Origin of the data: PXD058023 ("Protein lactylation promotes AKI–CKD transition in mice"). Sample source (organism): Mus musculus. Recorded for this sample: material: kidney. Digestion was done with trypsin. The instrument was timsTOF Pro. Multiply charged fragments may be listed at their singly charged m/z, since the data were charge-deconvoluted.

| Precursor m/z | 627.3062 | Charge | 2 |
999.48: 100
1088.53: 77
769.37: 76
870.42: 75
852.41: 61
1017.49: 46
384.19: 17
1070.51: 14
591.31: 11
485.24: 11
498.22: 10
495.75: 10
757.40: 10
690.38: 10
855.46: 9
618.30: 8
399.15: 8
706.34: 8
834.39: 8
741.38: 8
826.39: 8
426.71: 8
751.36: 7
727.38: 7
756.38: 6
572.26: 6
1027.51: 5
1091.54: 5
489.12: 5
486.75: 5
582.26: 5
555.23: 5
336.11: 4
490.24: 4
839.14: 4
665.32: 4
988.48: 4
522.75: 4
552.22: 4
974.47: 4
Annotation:
y(3) +FAF 384.19
y(4) +T 485.24
y(6) +GK(+86.04) 756.38
y(7) +V 855.46
b(4) 399.15
b(5) +V 498.22
b(6) +G 555.23
b(7) +K(+86.04) 769.37
b(8) +T 870.42
b(9) +F 1017.49
b(10) +A 1088.53
b(7)-H2O 751.36
b(8)-H2O 852.41
b(8)-H2O^2 426.71
b(9)-H2O 999.48
b(10)-H2O 1070.51
a(7) 741.38
prec-H2O^2 618.30
Shortlist:
- DPDAVGK(+86.04)TFAF (90%)
Modified residues: hydroxyisobutyrylation on K7
Molecular formula: C58H84N12O19
Theoretical neutral mass: 1252.5976 Da
Mass error: +0.2 ppm
Matched intensity: 80%
Bonds covered: 7 of 10
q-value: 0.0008
Source protein: NADH dehydrogenase [ubiquinone] 1 alpha subcomplex subunit 9, mitochondrial (Ndufa9, Q9DC69)
Position in protein: 255-265
Protein's organism: Mus musculus
Termini: one end was not made by the enzyme